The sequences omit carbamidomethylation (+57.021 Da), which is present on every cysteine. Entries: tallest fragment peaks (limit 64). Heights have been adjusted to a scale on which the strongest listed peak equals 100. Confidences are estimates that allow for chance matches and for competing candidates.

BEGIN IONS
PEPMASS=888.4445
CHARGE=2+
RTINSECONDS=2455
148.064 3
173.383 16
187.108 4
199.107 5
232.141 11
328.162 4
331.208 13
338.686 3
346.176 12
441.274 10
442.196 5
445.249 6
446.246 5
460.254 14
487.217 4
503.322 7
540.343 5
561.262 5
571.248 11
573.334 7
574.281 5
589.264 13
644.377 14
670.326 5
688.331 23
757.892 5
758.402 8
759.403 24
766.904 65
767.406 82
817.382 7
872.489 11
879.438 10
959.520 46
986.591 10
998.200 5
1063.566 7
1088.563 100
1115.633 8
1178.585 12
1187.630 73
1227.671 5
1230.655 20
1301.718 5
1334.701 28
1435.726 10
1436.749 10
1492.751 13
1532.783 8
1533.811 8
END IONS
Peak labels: 199.107 is int PT, 232.141 is y2, 331.208 is y3, 346.176 is int PTF, 442.196 is b5, 445.249 is int PTFV, 460.254 is y4, 571.248 is b6-H2O, 573.334 is y5, 589.264 is b6, 644.377 is y6, 670.326 is b7-H2O, 688.331 is b7, 757.892 is y14-H2O²⁺, 759.403 is y7, 766.904 is y14²⁺, 767.406 is y14²⁺ isotope, 817.382 is b8, 872.489 is y8, 879.438 is parent-H2O²⁺, 959.520 is y9, 1088.563 is y10, 1187.630 is y11, 1334.701 is y12
Call: GGEPTFVESLDALEVGR
Confidence: 99%
Competing matches: none
Modifications: none | Chemical formula: C77H122N20O28 | Theoretical neutral mass: 1774.8737 Da | Mass error: +0.4 ppm | Explained intensity: 75% | Bond coverage: 12 of 16 | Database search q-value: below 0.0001 | Source protein: Acetyl-S-ACP:malonate ACP transferase (madA, A0A0D8FTA8) | Location: 455-471 | Taxon: Ferrimicrobium acidiphilum

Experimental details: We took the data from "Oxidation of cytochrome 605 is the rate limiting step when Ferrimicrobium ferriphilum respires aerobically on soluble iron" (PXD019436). Sample: Ferrimicrobium acidiphilum DSM 19497. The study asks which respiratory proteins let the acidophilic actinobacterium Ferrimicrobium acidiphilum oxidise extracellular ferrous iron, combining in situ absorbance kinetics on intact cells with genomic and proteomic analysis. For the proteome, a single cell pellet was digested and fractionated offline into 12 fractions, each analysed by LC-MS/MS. Experimental condition: strain: DSM 19497; material: cells. Proteolysis was carried out with trypsin. Tandem mass spectra were obtained on Orbitrap Fusion by means of HCD fragmentation.